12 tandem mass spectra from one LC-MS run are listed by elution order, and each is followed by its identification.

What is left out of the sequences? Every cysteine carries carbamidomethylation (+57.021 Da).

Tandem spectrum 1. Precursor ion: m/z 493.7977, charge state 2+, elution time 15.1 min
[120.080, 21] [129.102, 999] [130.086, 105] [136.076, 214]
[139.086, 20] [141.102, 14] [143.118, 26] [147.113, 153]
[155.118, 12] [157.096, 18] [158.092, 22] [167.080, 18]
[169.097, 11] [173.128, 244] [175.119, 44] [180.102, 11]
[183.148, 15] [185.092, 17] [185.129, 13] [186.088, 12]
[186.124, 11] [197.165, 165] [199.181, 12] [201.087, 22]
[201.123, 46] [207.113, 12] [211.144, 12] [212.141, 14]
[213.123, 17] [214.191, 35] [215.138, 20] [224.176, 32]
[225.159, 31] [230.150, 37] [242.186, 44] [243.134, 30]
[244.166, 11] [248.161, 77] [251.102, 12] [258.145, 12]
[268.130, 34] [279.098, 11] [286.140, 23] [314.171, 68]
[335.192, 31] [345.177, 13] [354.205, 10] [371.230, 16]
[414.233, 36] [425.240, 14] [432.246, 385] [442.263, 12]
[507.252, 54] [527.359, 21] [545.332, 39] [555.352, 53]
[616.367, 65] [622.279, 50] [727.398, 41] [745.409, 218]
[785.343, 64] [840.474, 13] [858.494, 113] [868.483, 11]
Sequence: KIEALPSTK, 99%
Explained intensity: 67%
Cleavages seen: 8 of 8
Residues whose order the peaks leave open: none
Matched peaks:
129.10  y1-18
432.25  y4
745.41  y7
147.11  y1
858.49  y8
130.09  y1-17
248.16  y2
314.17  IEA internal
616.37  y6
555.35  b5
242.19  b2
727.40  y7-18
545.33  y5
230.15  y2-18
414.23  y4-18
214.19  a2
268.13  PST-18 internal
224.18  b2-18
335.19  y3
225.16  b2-17
286.14  PST internal
527.36  a5
213.12  b4-17^2+
371.23  b3
425.24  b4-17
840.47  b8
442.26  b4
354.21  b3-17

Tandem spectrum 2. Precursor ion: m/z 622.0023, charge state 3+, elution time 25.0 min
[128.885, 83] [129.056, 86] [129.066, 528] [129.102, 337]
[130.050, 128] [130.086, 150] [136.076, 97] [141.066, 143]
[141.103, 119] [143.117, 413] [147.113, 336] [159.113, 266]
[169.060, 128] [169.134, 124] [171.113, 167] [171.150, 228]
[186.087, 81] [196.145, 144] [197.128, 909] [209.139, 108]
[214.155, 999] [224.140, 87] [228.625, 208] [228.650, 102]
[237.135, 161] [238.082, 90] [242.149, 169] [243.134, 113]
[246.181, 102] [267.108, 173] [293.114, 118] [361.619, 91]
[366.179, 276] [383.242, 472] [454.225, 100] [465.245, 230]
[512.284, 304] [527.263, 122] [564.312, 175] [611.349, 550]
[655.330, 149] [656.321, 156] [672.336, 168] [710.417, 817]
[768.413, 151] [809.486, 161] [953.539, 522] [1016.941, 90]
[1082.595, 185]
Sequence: QIANNAGLEGSVVVEHVK, 99%
Explained intensity: 62%
Cleavages seen: 9 of 17
Residues whose order the peaks leave open: Q1-I2, A3-E9, G10-S11
Matched peaks:
214.16  a2
710.42  y6
611.35  y5
129.07  AG internal
953.54  y9
383.24  y3
143.12  GL-28 internal
129.10  y1-18
147.11  y1
512.28  y4
366.18  VEH internal
465.25  VVEH internal
267.11  EH internal
242.15  b2
171.11  GL internal
809.49  y7
237.14  HV internal
130.09  y1-17
243.13  LE internal
209.14  HV-28 internal
246.18  y2
224.14  b2-18
186.09  AN internal

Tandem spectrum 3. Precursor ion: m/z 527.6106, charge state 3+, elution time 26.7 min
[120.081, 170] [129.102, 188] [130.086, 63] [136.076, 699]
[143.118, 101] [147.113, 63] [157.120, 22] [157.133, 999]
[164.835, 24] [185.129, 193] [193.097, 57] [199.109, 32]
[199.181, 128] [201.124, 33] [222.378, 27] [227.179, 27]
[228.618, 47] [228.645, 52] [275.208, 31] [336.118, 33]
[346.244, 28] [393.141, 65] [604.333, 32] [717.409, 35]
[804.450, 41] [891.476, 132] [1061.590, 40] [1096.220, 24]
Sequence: ALDGYGISSLEEAKK, 99%
Explained intensity: 79%
Cleavages seen: 9 of 14
Residues whose order the peaks leave open: A1-L2, D3-Y5, G6-I7
Matched peaks:
157.13  a2
136.08  imm Y
185.13  b2
129.10  y1-18
891.48  y8
393.14  DGYG internal
147.11  y1
130.09  y1-17
804.45  y7
1061.59  y10
717.41  y6
201.12  IS internal
336.12  DGY internal
604.33  y5
275.21  y2
346.24  y3

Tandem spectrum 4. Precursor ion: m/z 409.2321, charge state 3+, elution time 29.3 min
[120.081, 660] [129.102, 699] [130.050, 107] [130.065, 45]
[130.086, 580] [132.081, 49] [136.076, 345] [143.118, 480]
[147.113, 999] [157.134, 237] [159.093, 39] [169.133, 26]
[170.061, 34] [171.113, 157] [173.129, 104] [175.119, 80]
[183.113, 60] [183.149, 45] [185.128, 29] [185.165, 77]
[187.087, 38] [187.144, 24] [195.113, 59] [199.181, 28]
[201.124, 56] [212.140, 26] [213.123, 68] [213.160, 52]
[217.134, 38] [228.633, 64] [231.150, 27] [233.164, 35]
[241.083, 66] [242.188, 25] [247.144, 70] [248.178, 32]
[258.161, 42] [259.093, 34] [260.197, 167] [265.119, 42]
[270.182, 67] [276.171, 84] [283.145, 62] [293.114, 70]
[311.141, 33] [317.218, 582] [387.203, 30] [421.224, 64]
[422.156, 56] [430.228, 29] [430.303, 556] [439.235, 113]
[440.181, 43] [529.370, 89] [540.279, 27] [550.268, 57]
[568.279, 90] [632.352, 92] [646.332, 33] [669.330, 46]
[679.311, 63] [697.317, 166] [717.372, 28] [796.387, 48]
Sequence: KFYEEVLGIK, 99%
Explained intensity: 80%
Cleavages seen: 8 of 9
Residues whose order the peaks leave open: K1-F2
Matched peaks:
147.11  y1
129.10  y1-18
120.08  imm F
317.22  y3
130.09  y1-17
430.30  y4
143.12  LG-28 internal
136.08  imm Y
260.20  y2
697.32  b5
171.11  LG internal
439.24  b3
568.28  b4
529.37  y5
276.17  b2
185.17  VL-28 internal
293.11  YE internal
270.18  VLG internal
241.08  EE-18 internal
421.22  b3-18
679.31  b5-18
283.15  FY-28 internal
550.27  b4-18
422.16  YEE internal
213.16  VL internal
796.39  b6
440.18  FYE internal
265.12  YE-28 internal
258.16  b2-18
259.09  EE internal
311.14  FY internal
248.18  a2
540.28  a4
242.19  y2-18

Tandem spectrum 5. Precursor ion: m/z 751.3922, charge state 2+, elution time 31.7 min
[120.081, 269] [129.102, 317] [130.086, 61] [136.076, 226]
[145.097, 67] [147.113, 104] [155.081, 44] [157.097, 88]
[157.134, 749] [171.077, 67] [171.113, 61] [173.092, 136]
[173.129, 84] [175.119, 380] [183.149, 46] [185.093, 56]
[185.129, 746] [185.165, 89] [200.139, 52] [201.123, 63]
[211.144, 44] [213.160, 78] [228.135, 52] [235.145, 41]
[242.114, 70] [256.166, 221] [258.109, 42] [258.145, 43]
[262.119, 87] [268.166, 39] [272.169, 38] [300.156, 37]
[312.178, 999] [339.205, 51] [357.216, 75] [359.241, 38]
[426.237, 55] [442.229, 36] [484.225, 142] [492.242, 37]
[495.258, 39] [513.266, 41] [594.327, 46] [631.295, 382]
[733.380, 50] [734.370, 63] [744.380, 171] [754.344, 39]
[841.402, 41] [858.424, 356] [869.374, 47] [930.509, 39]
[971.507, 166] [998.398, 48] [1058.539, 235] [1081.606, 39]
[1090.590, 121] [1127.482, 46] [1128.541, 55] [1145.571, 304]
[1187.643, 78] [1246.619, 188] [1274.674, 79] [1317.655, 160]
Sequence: ALATSSLNIFGDHR, 99%
Explained intensity: 72%
Cleavages seen: 11 of 13
Residues whose order the peaks leave open: A1-L2, G11-D12
Matched peaks:
312.18  y2
157.13  a2
185.13  b2
631.30  y5
175.12  y1
858.42  y7
1145.57  y10
120.08  imm F
1058.54  y9
256.17  b3
1246.62  y11
744.38  y6
971.51  y8
1317.66  y12
484.23  y4
173.09  AT internal
173.13  SL-28 internal
357.22  b4
145.10  AT-28 internal
201.12  SL internal
426.24  b5-18
1128.54  y10-17
200.14  LN-28 internal
228.14  LN internal
339.21  b4-18
155.08  AT-18 internal
513.27  b6-18
841.40  y7-17

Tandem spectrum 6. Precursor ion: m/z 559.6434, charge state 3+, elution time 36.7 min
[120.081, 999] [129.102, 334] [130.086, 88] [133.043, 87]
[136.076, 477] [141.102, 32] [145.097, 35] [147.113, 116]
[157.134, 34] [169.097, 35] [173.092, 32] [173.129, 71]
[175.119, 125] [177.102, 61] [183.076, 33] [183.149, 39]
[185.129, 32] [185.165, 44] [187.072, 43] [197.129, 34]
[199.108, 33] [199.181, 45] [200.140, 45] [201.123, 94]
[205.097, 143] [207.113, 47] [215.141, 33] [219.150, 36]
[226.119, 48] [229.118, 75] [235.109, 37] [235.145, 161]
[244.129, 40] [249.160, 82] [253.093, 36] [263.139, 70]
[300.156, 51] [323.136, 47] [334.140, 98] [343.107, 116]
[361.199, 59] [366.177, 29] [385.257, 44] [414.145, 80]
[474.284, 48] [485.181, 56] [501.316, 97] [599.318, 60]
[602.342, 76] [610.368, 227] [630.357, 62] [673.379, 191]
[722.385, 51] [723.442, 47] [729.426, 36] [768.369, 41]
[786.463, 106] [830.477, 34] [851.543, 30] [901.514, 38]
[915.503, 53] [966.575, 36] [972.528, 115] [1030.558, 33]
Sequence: [Gln->pyro-Glu]-QACAALIDKLPQPIR, 90%
Explained intensity: 15%
Cleavages seen: 9 of 14
Residues whose order the peaks leave open: Q1-A2, K9-L10, P11-Q12, P13-I14
Matched peaks:
610.37  y5
175.12  y1
343.11  b3
133.04  imm C(cam)
414.15  b4
485.18  b5
385.26  y3
966.58  y8
183.08  b2
851.54  y7

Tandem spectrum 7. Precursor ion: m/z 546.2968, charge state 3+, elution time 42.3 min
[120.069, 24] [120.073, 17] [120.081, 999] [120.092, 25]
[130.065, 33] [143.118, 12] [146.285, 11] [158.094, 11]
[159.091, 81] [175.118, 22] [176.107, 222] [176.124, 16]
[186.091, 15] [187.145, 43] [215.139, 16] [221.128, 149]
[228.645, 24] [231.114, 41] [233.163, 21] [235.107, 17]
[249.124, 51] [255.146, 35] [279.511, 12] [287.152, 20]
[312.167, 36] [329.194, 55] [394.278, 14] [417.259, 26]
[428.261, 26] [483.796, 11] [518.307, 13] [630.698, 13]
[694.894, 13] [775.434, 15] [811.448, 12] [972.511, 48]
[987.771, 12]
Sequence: FTLFRPFNWVGPR, 90%
Explained intensity: 75%
Cleavages seen: 5 of 12
Residues whose order the peaks leave open: F1-T2, L3-R5, P6-W9, G11-P12
Matched peaks:
120.08  imm F
221.13  a2
159.09  imm W
329.19  y3
249.12  b2
972.51  y8
187.15  TL-28 internal
231.11  b2-18
312.17  y3-17
255.15  y2-17
417.26  LFR internal
428.26  y4
175.12  y1
215.14  TL internal
518.31  TLFR internal
694.89  y11^2+
158.09  y1-17

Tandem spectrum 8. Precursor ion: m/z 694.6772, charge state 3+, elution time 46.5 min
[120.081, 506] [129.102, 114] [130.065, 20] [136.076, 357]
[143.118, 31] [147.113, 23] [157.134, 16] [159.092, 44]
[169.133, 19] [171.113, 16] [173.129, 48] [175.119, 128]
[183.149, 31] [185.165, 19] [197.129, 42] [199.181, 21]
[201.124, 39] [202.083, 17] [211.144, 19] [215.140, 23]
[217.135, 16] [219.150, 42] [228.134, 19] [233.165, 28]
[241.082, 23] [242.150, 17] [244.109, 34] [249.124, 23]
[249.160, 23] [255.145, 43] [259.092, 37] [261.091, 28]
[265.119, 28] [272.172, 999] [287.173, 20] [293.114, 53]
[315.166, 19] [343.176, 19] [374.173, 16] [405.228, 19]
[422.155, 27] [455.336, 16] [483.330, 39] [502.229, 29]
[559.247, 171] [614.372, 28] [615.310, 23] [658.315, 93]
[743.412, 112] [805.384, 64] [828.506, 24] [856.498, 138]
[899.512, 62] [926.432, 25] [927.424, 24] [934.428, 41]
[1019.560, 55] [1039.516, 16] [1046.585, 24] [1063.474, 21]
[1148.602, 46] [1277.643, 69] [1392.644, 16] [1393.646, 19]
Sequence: KLAGIMEIYEEFVGDDPR, 99%
Explained intensity: 78%
Cleavages seen: 12 of 17
Residues whose order the peaks leave open: K1-I5
Matched peaks:
272.17  y2
120.08  imm F
136.08  imm Y
559.25  y5
856.50  b8
175.12  y1
743.41  b7
658.32  y6
1277.64  b11
805.38  y7
1019.56  b9
293.11  YE internal
1148.60  b10
255.15  y2-17
934.43  y8
483.33  b5
259.09  EE internal
143.12  GI-28 internal
502.23  y4
265.12  YE-28 internal
261.09  ME internal
614.37  b6
233.17  b5-18^2+
422.16  YEE internal
828.51  a8
241.08  EE-18 internal
1063.47  y9
242.15  LAG internal
455.34  a5
171.11  GI internal
374.17  IME internal

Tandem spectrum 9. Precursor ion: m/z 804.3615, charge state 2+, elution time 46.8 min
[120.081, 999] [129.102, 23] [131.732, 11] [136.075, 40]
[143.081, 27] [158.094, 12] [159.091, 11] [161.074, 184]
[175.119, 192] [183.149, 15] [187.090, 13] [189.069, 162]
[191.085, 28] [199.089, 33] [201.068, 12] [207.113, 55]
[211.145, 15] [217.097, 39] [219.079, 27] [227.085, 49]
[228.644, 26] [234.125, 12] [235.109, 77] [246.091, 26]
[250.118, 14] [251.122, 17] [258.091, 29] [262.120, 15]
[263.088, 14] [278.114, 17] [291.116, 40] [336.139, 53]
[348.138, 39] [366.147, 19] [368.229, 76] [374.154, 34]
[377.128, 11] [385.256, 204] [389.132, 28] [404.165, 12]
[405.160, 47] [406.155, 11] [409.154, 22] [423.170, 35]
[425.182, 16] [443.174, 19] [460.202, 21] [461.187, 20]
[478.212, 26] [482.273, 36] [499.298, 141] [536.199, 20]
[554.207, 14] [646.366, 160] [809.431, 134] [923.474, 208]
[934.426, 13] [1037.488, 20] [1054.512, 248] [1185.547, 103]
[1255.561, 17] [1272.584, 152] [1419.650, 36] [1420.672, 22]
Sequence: GMFSMMNYFNPLR, 99%
Explained intensity: 89%
Cleavages seen: 10 of 12
Residues whose order the peaks leave open: G1-M2, P11-L12
Matched peaks:
120.08  imm F
1054.51  y8
923.47  y7
385.26  y3
175.12  y1
161.07  a2
189.07  b2
646.37  y5
1272.58  y10
499.30  y4
809.43  y6
1185.55  y9
235.11  FS internal
368.23  y3-17
207.11  FS-28 internal
336.14  b3
405.16  b4-18
136.08  imm Y
348.14  MFS-18 internal
217.10  FS-18 internal
1419.65  y11
482.27  y4-17
423.17  b4
191.09  SM-28 internal
219.08  SM internal
246.09  MN internal
409.15  MNY internal
536.20  b5-18
1037.49  y8-17
366.15  MFS internal
278.11  NY internal
1255.56  y10-17
425.18  NYF internal
262.12  FN internal
183.15  PL-28 internal
211.15  PL internal
554.21  b5
263.09  MM internal
250.12  NY-28 internal
201.07  SM-18 internal
158.09  y1-17
234.13  FN-28 internal
377.13  MMN internal

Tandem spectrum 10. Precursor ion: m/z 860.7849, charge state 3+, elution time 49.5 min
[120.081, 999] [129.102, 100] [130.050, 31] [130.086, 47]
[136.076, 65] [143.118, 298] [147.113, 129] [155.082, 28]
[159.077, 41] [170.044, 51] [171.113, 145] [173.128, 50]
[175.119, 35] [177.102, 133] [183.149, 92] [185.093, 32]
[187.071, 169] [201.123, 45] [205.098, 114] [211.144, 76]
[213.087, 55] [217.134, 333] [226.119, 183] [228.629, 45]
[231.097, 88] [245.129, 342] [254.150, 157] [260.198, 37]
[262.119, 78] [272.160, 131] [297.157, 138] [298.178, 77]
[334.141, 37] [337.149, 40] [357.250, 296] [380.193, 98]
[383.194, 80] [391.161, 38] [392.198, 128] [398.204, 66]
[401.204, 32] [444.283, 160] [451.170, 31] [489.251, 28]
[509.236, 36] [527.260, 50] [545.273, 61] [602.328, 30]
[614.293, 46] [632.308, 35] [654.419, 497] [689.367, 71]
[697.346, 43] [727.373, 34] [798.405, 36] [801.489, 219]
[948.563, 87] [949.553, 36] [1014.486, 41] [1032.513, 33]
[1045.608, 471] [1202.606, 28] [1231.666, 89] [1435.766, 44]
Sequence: GITEPQATFSIGFGEPFFPLSPLK, 99%
Explained intensity: 91%
Cleavages seen: 16 of 23
Residues whose order the peaks leave open: G1-I2, P5-A7, F9-I11, G14-E15, P19-L20
Matched peaks:
120.08  imm F
654.42  y6
1045.61  y9
245.13  PF internal
217.13  PF-28 internal
143.12  a2
357.25  y3
801.49  y7
226.12  PQ internal
187.07  GE internal
444.28  y4
254.15  b3-18
171.11  b2
297.16  PQA internal
177.10  GF-28 internal
272.16  b3
147.11  y1
392.20  PFF internal
205.10  GF internal
129.10  y1-18
183.15  PL-28 internal
1231.67  y11
231.10  TE internal
948.56  y8
383.19  b4-18
262.12  GFG internal
298.18  PLS internal
211.14  PL internal
689.37  PFFPLS internal
398.20  PQAT internal
545.27  PQATF internal
213.09  TE-18 internal
173.13  SI-28 internal
130.09  y1-17
201.12  SI internal
1435.77  y13
697.35  b7
1014.49  b10-18
159.08  GE-28 internal
391.16  GFGE internal
260.20  y2
334.14  FGE internal
798.41  b8
632.31  PQATFS internal
185.09  SP internal
401.20  b4
489.25  PFFP internal
1202.61  b12

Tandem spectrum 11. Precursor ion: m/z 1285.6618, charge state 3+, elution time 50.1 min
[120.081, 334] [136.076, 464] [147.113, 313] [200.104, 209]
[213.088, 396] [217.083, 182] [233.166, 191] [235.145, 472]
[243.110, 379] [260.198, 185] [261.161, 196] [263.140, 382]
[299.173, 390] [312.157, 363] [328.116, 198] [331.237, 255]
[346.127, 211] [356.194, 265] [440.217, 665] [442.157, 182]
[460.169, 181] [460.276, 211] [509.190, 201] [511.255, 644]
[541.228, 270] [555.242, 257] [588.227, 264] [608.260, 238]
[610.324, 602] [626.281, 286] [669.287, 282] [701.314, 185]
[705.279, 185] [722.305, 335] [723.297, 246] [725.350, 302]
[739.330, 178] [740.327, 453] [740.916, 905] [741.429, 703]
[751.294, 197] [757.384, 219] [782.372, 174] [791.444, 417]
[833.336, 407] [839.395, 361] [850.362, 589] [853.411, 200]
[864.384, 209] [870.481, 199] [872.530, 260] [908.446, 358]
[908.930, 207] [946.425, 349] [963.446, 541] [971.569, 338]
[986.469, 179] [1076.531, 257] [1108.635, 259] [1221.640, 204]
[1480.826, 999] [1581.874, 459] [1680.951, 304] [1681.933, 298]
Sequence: VYTDENQLINDPDVQAVFIVTPGFAHVDALLEAIK, 90%
Explained intensity: 68%
Cleavages seen: 14 of 34
Residues whose order the peaks leave open: V1-Y2, T3-E5, N10-I19, P22-A25, H26-L31
Matched peaks:
1480.83  y14
740.92  y14^2+
440.22  INDP internal
511.26  PDVQA internal
610.32  PDVQAV internal
850.36  b7
963.45  b8
235.15  a2
136.08  imm Y
1581.87  y15
791.44  y15^2+
833.34  b7-17
213.09  DP internal
299.17  VQA internal
263.14  b2
243.11  NQ internal
312.16  PDV internal
946.43  b8-17
722.31  b6
120.08  imm F
147.11  y1
1680.95  y16
356.19  NQL internal
1108.64  y10
1076.53  b9
331.24  y3
608.26  b5
460.28  y4
346.13  TDE internal
200.10  QA internal
509.19  YTDE internal
328.12  DPD internal
261.16  FI internal
233.17  FI-28 internal
705.28  b6-17
260.20  y2
217.08  TD internal
442.16  NDPD internal
460.17  TDEN internal

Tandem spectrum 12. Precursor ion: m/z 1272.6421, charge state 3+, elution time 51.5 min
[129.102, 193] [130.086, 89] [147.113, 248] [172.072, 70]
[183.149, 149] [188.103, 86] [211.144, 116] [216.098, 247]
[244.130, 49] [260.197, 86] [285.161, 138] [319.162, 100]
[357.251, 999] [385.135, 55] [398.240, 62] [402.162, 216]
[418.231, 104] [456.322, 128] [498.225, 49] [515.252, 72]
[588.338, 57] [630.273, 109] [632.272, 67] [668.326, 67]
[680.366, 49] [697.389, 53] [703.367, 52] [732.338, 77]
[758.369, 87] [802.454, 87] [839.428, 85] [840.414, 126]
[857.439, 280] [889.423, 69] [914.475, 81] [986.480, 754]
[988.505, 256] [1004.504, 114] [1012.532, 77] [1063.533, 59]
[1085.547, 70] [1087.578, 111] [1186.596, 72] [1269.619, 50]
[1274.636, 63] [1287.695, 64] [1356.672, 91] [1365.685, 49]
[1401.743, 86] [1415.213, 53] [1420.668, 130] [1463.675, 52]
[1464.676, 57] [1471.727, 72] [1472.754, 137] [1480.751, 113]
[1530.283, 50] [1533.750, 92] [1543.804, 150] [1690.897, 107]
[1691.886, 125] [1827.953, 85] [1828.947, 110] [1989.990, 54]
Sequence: NTADLDKVFTENDIEAVIHFAANSLVGESMQVPLK, 99%
Explained intensity: 74%
Cleavages seen: 20 of 34
Residues whose order the peaks leave open: N1-T2, A3-D4, T10-D13, I14-I18, S24-L25, G27-E28, S29-Q31
Matched peaks:
357.25  y3
986.48  b9-18
857.44  b8
988.51  y9
147.11  y1
216.10  b2
402.16  b4
129.10  y1-18
1543.80  y15
183.15  PL-28 internal
456.32  y4
840.41  b8-17
211.14  PL internal
1004.50  b9
1087.58  y10
1828.95  y17 iso1
630.27  b6
1690.90  y16
1356.67  b25-17^2+
130.09  y1-17
802.45  y7
758.37  b7
260.20  y2
188.10  a2
1401.74  y13
839.43  b8-18
1827.95  y17
914.48  y17^2+
732.34  b13^2+
515.25  b5
1471.73  y27-17^2+
1287.70  y12
1063.53  b19^2+
1464.68  b13 iso1
385.14  b4-17
1463.68  b13
244.13  DK internal
498.23  b5-17

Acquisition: Enzyme used for proteolysis: trypsin. Data were collected with HCD fragmentation on Q Exactive HF.